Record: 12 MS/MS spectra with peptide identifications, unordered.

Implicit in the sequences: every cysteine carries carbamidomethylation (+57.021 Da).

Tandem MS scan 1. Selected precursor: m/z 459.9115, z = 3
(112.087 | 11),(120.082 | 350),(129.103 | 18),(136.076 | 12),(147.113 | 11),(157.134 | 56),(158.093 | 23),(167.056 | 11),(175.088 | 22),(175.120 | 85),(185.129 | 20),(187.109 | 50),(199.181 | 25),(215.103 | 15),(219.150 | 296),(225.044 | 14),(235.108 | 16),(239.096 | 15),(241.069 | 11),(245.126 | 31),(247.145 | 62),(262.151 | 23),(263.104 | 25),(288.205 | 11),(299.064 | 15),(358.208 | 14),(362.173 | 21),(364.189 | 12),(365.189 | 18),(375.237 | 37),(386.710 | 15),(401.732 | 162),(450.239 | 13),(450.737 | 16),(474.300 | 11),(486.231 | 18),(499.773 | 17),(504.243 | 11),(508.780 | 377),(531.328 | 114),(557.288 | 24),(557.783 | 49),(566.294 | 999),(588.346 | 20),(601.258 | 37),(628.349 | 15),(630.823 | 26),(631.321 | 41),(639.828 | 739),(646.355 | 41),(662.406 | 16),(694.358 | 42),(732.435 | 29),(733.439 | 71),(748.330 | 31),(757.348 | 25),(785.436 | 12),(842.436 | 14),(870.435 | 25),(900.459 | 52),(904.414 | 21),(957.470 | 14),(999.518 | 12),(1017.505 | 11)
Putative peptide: VFDVDRDGVLSR - 0.99
From protein: Ubiquitin carboxyl-terminal hydrolase 32 (USP32, Q8NFA0)
Order taken from the database: V4-D5
Fragment assignments:
y(1) 175.120
y(2) 262.151
y(3) 375.237
y(5) 531.328
y(6) 646.355
y(7)++ 401.732
y(9)++ 508.780
y(10)++ 566.294
y(11)++ 639.828
b(2) 247.145
b(3) 362.173
b(8) 904.414
y(1)-NH3 158.093
y(2)-NH3 245.126
y(3)-NH3 358.208
y(6)-H2O 628.349
y(7)-NH3 785.436
y(8)-NH3 900.459
y(8)-H2O++ 450.239
y(8)-NH3++ 450.737
y(9)-NH3 999.518
y(9)-H2O++ 499.773
y(10)-H2O++ 557.288
y(10)-NH3++ 557.783
y(11)-H2O++ 630.823
y(11)-NH3++ 631.321
a(2) 219.150
int. DV-CO 187.109
int. DV 215.103
int. FD-CO 235.108
int. FD 263.104
int. DVDR 486.231
imm. R-NH3 112.087
imm. F 120.082

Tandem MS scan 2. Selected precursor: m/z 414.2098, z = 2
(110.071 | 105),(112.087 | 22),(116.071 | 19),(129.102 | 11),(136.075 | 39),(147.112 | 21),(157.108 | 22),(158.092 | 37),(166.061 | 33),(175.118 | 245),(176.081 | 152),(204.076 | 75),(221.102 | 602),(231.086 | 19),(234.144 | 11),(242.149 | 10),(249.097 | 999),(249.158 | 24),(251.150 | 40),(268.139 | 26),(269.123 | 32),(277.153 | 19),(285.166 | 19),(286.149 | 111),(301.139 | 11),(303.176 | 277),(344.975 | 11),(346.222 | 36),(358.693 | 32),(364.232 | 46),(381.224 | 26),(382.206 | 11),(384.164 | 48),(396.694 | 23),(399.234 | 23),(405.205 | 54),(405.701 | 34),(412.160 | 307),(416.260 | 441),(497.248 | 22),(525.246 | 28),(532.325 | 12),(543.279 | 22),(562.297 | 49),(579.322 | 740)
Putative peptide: [Gln->pyro-Glu]-QHYLQR - 0.99
From protein: RNA polymerase II-associated protein 1 (RPAP1, Q9BWH6)
Order taken from the database: none
Fragment assignments:
y(1) 175.118
y(2) 303.176
y(3) 416.260
y(4) 579.322
y(5)++ 358.693
b(2) 249.097
b(3) 412.160
b(4) 525.246
y(1)-H2O 157.108
y(1)-NH3 158.092
y(2)-H2O 285.166
y(2)-NH3 286.149
y(3)-NH3 399.234
y(4)-NH3 562.297
b(2)-H2O 231.086
a(2) 221.102
a(3) 384.164
a(4) 497.248
parent-H2O++ 405.205
parent-NH3++ 405.701
int. LQ 242.149
int. YL-CO 249.158
int. YL 277.153
imm. H 110.071
imm. R-NH3 112.087
imm. Y 136.075

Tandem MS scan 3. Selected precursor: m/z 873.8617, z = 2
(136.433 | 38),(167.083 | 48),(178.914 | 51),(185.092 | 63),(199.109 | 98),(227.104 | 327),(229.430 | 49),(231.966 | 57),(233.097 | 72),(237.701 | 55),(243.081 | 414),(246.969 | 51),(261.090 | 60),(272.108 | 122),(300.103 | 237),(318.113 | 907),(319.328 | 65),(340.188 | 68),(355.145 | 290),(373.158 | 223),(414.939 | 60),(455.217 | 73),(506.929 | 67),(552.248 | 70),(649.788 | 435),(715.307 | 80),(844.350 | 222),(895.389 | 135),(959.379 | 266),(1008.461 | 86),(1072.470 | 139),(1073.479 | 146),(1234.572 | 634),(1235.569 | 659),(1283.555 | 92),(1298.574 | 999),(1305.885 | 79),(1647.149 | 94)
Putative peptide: EMGMPELDEYTM[Oxidation]ER - 0.99
From protein: Protein Jade-1 (JADE1, Q6IE81)
Order taken from the database: E1-M2, P5-E6, T11-R14
Fragment assignments:
y(4) 552.248
y(5) 715.307
y(6) 844.350
y(7) 959.379
y(8) 1072.470
y(10) 1298.574
y(10)++ 649.788
b(2) 261.090
b(3) 318.113
y(7)-CH4SO 895.389
y(8)-CH4SO 1008.461
b(2)-H2O 243.081
b(3)-H2O 300.103
a(2) 233.097
int. PE-CO 199.109
int. PE 227.104
int. PEL 340.188
int. PELD 455.217
y(8) iso1 1073.479

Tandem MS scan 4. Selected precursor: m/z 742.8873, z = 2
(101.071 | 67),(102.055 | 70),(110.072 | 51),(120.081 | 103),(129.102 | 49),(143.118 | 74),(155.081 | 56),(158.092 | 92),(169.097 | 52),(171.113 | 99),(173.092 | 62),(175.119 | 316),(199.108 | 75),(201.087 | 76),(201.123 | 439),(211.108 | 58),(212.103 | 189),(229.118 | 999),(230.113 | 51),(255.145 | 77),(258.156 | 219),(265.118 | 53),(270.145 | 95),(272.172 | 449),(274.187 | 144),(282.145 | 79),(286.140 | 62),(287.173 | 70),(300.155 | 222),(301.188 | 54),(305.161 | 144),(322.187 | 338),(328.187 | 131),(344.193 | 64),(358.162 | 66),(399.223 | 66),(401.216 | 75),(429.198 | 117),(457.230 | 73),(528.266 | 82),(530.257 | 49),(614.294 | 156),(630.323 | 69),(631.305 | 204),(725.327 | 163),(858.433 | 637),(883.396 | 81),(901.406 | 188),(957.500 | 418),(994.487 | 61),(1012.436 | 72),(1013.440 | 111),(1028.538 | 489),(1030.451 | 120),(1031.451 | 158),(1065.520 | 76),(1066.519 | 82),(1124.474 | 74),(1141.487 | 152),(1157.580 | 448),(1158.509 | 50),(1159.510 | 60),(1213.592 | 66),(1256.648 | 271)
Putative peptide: VEVEAVNITQ[Deamidated]EPR - 0.98
From protein: Titin (TTN, Q8WZ42)
Order taken from the database: V1-E2, N7-I8
Fragment assignments:
y(1) 175.119
y(2) 272.172
y(3) 401.216
y(4) 530.257
y(5) 631.305
y(7) 858.433
y(8) 957.500
y(9) 1028.538
y(10) 1157.580
y(11) 1256.648
b(2) 229.118
b(3) 328.187
b(4) 457.230
b(5) 528.266
b(11) 1213.592
y(1)-NH3 158.092
y(2)-NH3 255.145
b(2)-H2O 211.108
a(2) 201.123
int. AV-CO 143.118
int. AV 171.113
int. EA-CO 173.092
int. EA 201.087
int. VEA-H2O 282.145
int. VEA 300.155
int. EVE 358.162
int. VEAV 399.223
int. EVEA 429.198
imm. E 102.055

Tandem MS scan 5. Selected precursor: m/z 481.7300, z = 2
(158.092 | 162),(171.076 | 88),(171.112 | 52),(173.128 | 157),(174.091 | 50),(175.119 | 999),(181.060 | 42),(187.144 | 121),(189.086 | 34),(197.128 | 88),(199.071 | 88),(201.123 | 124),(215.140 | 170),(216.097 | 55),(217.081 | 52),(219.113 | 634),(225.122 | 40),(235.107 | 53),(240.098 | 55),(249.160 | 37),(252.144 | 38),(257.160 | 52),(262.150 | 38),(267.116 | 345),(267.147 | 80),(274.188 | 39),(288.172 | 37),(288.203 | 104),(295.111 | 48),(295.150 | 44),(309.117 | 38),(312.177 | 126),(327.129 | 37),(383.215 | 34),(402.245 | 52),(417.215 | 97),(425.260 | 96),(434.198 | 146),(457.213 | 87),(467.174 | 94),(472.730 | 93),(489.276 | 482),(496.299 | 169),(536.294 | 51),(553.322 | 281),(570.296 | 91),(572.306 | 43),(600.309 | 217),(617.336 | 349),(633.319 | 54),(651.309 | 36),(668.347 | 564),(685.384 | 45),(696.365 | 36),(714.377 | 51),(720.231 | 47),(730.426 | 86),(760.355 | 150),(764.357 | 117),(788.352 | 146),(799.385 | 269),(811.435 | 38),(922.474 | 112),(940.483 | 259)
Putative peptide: YMDQLHR - 0.99
From protein: Ubiquitin carboxyl-terminal hydrolase 12 (USP12, O75317)
Order taken from the database: none
Fragment assignments:
y(1) 175.119
y(2) 312.177
y(3) 425.260
y(4) 553.322
y(5) 668.347
y(6) 799.385
b(2) 295.111
y(1)-NH3 158.092
y(2)-NH3 295.150
y(4)-NH3 536.294
a(2) 267.116
parent-H2O++ 472.730

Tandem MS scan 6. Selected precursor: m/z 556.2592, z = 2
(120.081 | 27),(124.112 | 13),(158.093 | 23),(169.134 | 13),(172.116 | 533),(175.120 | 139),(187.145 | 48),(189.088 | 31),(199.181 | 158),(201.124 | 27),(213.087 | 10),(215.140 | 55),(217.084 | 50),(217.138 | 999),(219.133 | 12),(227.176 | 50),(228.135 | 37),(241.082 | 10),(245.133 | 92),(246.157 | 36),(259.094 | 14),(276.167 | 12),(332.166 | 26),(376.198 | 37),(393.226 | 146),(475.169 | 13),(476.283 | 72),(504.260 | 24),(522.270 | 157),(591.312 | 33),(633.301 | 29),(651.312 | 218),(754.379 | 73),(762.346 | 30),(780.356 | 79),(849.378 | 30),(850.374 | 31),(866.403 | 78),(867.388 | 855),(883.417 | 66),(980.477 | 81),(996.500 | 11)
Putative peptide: MISQ[Deamidated]EEFAR - 0.99
From protein: Lysophospholipid acyltransferase LPCAT4 (LPCAT4, Q643R3)
Order taken from the database: none
Fragment assignments:
y(1) 175.120
y(2) 246.157
y(3) 393.226
y(4) 522.270
y(5) 651.312
y(6) 780.356
y(7) 867.388
y(8) 980.477
b(2) 245.133
b(3) 332.166
y(1)-NH3 158.093
y(3)-NH3 376.198
y(4)-H2O 504.260
y(5)-H2O 633.301
y(6)-H2O 762.346
y(7)-H2O 849.378
a(2) 217.138
int. SQ[Deamidated]-CO 189.088
int. IS 201.124
int. SQ[Deamidated] 217.084
int. Q[Deamidated]E-H2O 241.082
int. Q[Deamidated]E 259.094
int. SQ[Deamidated]EE 475.169
imm. F 120.081
y(7)-H2O iso1 850.374

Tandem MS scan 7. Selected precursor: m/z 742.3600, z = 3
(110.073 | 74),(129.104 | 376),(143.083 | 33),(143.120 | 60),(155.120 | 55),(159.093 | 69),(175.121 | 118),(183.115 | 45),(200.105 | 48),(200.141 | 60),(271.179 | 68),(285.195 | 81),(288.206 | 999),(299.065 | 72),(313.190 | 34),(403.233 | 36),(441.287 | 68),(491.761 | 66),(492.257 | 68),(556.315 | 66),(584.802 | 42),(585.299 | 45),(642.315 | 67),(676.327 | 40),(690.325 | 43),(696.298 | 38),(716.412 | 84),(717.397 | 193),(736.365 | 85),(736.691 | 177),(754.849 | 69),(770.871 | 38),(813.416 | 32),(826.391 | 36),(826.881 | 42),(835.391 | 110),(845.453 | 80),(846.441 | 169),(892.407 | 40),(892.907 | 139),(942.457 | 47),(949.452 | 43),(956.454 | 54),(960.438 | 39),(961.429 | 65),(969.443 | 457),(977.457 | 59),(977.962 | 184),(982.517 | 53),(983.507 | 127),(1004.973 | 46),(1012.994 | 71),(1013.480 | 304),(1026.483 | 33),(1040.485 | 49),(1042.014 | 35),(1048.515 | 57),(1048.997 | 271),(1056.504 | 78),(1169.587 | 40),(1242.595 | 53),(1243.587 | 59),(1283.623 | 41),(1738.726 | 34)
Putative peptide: KAAGIDEQENWHEGKEN[Deamidated]IR - 0.99
From protein: Cytosol aminopeptidase (LAP3, P28838)
Order taken from the database: G14-E16
Fragment assignments:
y(1) 175.121
y(2) 288.206
y(3) 403.233
y(6) 717.397
y(7) 846.441
y(8) 983.507
y(8)++ 492.257
y(9) 1169.587
y(9)++ 585.299
y(10) 1283.623
y(10)++ 642.315
y(12)++ 770.871
y(13)++ 835.391
y(14)++ 892.907
y(15)++ 949.452
y(16)++ 977.962
y(17)++ 1013.480
y(18)++ 1048.997
b(2) 200.141
b(3) 271.179
b(5) 441.287
b(6) 556.315
b(8) 813.416
b(9) 942.457
b(10) 1056.504
b(11) 1242.595
b(12)++ 690.325
b(13)++ 754.849
b(17)++ 969.443
y(13)-H2O++ 826.391
y(13)-NH3++ 826.881
y(17)-NH3++ 1004.973
y(18)-NH3++ 1040.485
b(2)-NH3 183.115
b(17)-H2O++ 960.438
parent-H2O+++ 736.365
parent-NH3+++ 736.691
int. AA 143.083
int. AAG 200.105
int. AAGI 313.190
imm. H 110.073
imm. W 159.093

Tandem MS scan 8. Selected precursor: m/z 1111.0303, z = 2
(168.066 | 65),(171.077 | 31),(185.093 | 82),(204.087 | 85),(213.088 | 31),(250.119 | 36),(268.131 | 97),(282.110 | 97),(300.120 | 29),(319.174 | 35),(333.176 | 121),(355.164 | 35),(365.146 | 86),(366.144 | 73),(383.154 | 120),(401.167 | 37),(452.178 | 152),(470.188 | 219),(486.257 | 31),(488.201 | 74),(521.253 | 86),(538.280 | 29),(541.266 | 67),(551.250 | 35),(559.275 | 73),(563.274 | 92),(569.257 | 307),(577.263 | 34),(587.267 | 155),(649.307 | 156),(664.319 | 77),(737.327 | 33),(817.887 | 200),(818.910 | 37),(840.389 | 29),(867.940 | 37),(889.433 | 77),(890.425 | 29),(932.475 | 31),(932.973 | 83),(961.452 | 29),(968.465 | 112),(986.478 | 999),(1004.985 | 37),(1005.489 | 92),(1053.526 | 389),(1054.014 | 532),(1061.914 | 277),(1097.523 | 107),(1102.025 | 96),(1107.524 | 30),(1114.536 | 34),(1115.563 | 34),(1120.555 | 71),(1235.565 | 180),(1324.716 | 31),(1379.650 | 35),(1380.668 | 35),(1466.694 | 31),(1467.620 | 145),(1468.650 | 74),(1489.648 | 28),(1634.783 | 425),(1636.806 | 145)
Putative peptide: DPSTSVPASGAHQPPQTTEGEK - 0.99
From protein: Serine/threonine-protein phosphatase 6 regulatory subunit 1 (PPP6R1, Q9UPN7)
Order taken from the database: P7-A8, G10-H12, P15-Q16, T18-E19, G20-K22
Fragment assignments:
y(3) 333.176
y(5) 563.274
y(6) 664.319
y(8) 889.433
y(9) 986.478
y(10) 1114.536
y(13) 1379.650
y(14) 1466.694
y(16) 1634.783
y(16)++ 817.887
y(19)++ 961.452
y(20)++ 1004.985
y(21)++ 1053.526
b(2) 213.088
b(3) 300.120
b(4) 401.167
b(5) 488.201
b(6) 587.267
b(12) 1107.524
b(13) 1235.565
y(9)-H2O 968.465
y(10)-NH3 1097.523
b(3)-H2O 282.110
b(4)-H2O 383.154
b(5)-H2O 470.188
b(6)-H2O 569.257
a(2) 185.093
a(6) 559.275
parent-H2O++ 1102.025

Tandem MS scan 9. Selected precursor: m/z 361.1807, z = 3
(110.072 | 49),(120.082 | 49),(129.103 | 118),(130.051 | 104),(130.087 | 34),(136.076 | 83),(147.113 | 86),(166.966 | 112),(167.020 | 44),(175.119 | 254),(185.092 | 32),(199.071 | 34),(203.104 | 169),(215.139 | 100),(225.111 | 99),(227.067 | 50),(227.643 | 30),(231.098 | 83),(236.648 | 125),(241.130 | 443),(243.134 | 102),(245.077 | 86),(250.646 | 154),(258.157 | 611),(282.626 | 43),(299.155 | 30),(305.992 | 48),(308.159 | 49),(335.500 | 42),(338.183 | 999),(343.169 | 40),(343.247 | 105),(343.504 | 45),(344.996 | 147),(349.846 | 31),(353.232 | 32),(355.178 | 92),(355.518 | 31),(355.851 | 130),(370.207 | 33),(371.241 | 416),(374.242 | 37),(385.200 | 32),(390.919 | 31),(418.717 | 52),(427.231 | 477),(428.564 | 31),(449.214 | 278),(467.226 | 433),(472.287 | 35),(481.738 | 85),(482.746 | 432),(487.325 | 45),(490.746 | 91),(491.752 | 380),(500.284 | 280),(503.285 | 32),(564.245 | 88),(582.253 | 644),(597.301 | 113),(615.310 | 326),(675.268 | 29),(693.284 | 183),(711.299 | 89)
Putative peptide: TRIEDEYR - 0.99
From protein: Junction-mediating and -regulatory protein (JMY, Q8N9B5)
Order taken from the database: none
Fragment assignments:
y(1) 175.119
y(2) 338.183
y(3) 467.226
y(4) 582.253
y(5) 711.299
y(7)++ 490.746
b(2) 258.157
b(3) 371.241
b(4) 500.284
b(4)++ 250.646
b(5) 615.310
b(5)++ 308.159
y(3)-H2O 449.214
y(3)-H2O++ 225.111
y(4)-H2O 564.245
y(4)-H2O++ 282.626
y(5)-H2O 693.284
y(7)-H2O++ 481.738
b(2)-NH3 241.130
b(3)-H2O 353.232
b(5)-H2O 597.301
b(5)-H2O++ 299.155
a(3) 343.247
a(4) 472.287
parent-H2O+++ 355.178
int. IE-CO 215.139
int. ED-H2O 227.067
int. IE 243.134
int. ED 245.077
imm. Y 136.076

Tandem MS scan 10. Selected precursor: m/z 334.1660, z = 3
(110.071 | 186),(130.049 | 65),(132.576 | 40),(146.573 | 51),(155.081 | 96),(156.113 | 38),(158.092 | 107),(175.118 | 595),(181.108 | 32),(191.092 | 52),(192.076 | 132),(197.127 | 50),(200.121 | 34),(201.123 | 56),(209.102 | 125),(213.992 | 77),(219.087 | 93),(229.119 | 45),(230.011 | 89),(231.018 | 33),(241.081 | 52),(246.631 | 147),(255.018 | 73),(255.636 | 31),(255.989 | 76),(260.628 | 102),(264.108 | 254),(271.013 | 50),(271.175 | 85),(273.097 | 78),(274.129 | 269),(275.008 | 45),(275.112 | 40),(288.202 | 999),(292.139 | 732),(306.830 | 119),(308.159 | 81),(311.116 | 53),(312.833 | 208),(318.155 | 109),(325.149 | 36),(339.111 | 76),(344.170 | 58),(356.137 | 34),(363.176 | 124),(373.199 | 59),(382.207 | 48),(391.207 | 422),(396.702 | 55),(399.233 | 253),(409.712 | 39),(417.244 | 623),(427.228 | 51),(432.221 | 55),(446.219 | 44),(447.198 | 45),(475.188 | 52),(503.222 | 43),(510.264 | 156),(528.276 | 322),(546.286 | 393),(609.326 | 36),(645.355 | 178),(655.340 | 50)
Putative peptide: M[Oxidation]AHVEELR - 0.99
From protein: Zinc finger C4H2 domain-containing protein (ZC4H2, Q9NQZ6)
Order taken from the database: A2-H3
Fragment assignments:
y(1) 175.118
y(2) 288.202
y(3) 417.244
y(4) 546.286
y(5) 645.355
y(7)++ 427.228
b(3) 356.137
y(1)-NH3 158.092
y(2)-NH3 271.175
y(3)-H2O 399.233
y(3)-H2O++ 200.121
y(4)-H2O 528.276
b(2)-CH4SO 155.081
b(3)-CH4SO 292.139
b(4)-CH4SO 391.207
parent-CH4SO+++ 312.833
int. AH-CO 181.108
int. VE-CO 201.123
int. AH 209.102
int. VE 229.119
imm. H 110.071

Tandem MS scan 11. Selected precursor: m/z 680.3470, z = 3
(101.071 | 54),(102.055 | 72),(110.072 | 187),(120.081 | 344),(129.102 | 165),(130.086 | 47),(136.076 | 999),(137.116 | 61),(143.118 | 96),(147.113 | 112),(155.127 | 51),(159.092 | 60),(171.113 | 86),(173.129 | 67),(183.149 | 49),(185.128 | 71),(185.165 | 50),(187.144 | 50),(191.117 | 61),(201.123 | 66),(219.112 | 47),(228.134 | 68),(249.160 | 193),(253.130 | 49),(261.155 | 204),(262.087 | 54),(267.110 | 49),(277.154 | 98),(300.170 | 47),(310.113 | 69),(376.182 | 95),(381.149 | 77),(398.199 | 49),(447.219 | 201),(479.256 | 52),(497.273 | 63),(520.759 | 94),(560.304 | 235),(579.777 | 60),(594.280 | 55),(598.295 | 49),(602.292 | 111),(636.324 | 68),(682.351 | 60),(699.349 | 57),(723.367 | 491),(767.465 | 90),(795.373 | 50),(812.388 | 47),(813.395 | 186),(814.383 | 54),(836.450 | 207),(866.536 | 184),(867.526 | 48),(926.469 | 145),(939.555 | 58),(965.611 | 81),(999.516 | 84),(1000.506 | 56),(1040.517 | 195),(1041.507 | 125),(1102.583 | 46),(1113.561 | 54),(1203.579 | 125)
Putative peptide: AFEHLTNLNYLYLAN[Deamidated]NK - 0.95
From protein: Podocan (PODN, Q7Z5L7)
Order taken from the database: A1-F2, E3-L5
Fragment assignments:
y(1) 147.113
y(2) 261.155
y(3) 376.182
y(4) 447.219
y(5) 560.304
y(6) 723.367
y(7) 836.450
y(8) 999.516
y(9) 1113.561
b(2) 219.112
b(5) 598.295
b(6) 699.349
b(7) 813.395
b(8) 926.469
b(9) 1040.517
b(9)++ 520.759
b(10) 1203.579
b(10)++ 602.292
y(1)-H2O 129.102
y(1)-NH3 130.086
b(7)-H2O 795.373
a(2) 191.117
int. LA 185.128
int. NL 228.134
int. YL-CO 249.160
int. EH 267.110
int. YL 277.154
imm. E 102.055
imm. H 110.072
imm. F 120.081
imm. Y 136.076

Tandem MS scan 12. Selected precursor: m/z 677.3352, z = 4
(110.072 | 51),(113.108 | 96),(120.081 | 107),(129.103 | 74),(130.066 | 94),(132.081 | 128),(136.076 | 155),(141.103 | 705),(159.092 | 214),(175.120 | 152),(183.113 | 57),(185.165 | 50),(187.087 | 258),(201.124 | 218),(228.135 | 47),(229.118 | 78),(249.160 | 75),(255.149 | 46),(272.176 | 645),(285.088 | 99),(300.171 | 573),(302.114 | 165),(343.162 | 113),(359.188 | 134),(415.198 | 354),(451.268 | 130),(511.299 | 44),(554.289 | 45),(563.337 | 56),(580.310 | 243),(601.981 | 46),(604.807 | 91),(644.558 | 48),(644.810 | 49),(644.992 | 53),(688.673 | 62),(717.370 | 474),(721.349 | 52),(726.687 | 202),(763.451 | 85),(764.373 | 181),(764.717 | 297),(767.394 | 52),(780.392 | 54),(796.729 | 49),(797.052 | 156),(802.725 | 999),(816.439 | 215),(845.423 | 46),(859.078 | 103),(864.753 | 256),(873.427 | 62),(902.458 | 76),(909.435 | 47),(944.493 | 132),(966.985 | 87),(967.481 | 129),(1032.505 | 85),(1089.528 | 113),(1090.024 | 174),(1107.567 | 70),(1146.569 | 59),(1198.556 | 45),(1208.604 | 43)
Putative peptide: IWDLNMENRPVETYQVHEYLR via the M+1 peak - 0.85
From protein: Serine/threonine-protein phosphatase 2A 55 kDa regulatory subunit B alpha isoform (PPP2R2A, P63151)
Order taken from the database: N8-R9, P10-E12, Y19-L20
Fragment assignments:
y(1) 175.120
y(3) 451.268
y(4) 580.310
y(5) 717.370
y(5)++ 359.188
y(6) 816.439
y(7) 944.493
y(8) 1107.567
y(8)++ 554.289
y(9) 1208.604
y(9)++ 604.807
y(12)++ 767.394
y(14)++ 902.458
y(14)+++ 601.981
y(15)++ 966.985
y(15)+++ 644.992
y(16)++ 1032.505
y(16)+++ 688.673
y(17)++ 1089.528
y(17)+++ 726.687
y(19)+++ 802.725
y(20)+++ 864.753
b(2) 300.171
b(3) 415.198
a(2) 272.176
int. DL-CO 201.124
int. LN 228.135
int. DL 229.118
int. WD 302.114
int. DLN 343.162
imm. H 110.072
imm. Y 136.076
imm. W 159.092
y(15)++ iso1 967.481
y(17)++ iso1 1090.024

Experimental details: The biological source of the sample is Homo sapiens. The digesting enzyme was trypsin. MS2 fragmentation method: HCD.